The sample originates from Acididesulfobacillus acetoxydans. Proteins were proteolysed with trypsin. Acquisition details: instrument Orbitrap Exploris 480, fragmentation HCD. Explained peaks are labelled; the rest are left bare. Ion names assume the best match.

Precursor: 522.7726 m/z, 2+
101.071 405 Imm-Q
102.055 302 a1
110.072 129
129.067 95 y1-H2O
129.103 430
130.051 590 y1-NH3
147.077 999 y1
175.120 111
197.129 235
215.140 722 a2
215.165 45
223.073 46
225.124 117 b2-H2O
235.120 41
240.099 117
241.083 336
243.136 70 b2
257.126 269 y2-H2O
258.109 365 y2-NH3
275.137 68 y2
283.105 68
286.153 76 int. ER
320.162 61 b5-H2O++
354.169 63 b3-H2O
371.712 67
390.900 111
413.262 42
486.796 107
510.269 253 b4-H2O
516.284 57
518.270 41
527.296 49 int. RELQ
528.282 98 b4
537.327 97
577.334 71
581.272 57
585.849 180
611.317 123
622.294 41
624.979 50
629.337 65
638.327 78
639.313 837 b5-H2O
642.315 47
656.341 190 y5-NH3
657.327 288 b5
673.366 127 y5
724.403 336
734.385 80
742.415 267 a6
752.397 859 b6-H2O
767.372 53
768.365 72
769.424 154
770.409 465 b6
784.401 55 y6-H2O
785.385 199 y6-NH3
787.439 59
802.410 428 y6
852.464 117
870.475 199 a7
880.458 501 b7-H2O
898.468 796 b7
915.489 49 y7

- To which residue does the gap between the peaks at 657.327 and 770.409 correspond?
  Subtraction gives 113.082, which matches the residue mass of leucine or isoleucine (L/I) (113.084).

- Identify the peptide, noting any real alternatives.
  ELERELQQ
Chance of being right: 99%

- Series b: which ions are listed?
  b2, b4, b5, b6 and b7.

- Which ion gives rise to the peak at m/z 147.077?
  m/z 147.077 = y1; the last residue (Q), charge 1+.